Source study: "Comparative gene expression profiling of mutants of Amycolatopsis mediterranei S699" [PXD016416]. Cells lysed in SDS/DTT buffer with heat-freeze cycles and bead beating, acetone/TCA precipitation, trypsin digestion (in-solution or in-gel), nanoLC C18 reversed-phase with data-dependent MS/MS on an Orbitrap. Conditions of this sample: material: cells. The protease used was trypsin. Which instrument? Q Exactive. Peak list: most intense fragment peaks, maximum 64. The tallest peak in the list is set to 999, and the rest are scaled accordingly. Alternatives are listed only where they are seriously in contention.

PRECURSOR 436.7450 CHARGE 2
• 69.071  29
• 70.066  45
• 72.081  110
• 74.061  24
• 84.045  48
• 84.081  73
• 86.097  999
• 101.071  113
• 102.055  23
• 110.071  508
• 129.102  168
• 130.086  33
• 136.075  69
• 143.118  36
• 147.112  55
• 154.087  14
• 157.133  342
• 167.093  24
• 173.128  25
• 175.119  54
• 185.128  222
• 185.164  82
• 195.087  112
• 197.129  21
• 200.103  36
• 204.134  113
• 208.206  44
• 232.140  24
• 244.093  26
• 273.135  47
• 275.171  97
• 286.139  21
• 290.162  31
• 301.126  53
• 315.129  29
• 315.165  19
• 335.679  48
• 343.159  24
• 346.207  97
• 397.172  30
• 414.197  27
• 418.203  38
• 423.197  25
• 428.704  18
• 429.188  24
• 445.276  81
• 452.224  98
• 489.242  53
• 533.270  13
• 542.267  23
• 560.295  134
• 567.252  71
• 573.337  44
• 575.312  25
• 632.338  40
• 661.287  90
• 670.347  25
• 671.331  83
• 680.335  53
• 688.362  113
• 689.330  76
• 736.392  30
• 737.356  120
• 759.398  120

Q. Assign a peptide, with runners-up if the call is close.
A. IAQDVAAGK
Reliability: 99%

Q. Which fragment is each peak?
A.
  147.112 y1
  204.134 y2
  275.171 y3
  346.207 y4
  445.276 y5
  688.362 y7
  759.398 y8
  185.128 b2
  129.102 y1-H2O
  130.086 y1-NH3
  670.347 y7-H2O
  671.331 y7-NH3
  335.679 y7-H2O 2+
  157.133 a2
  200.103 int(AQ)
  244.093 int(QD)
  286.139 int(DVA)
  315.129 int(AQD)
  343.159 int(QDV)
  414.197 int(AQDV)
  72.081 Imm-V
  84.045 Imm-Q-NH3
  84.081 Imm-K-NH3
  86.097 Imm-L/I
  101.071 Imm-Q
Likely also present: HGLDNYR [z=2] - y1 175.119, b2 195.087, b4 423.197, y3 452.224, y4 567.252, y5 680.335, y6 737.356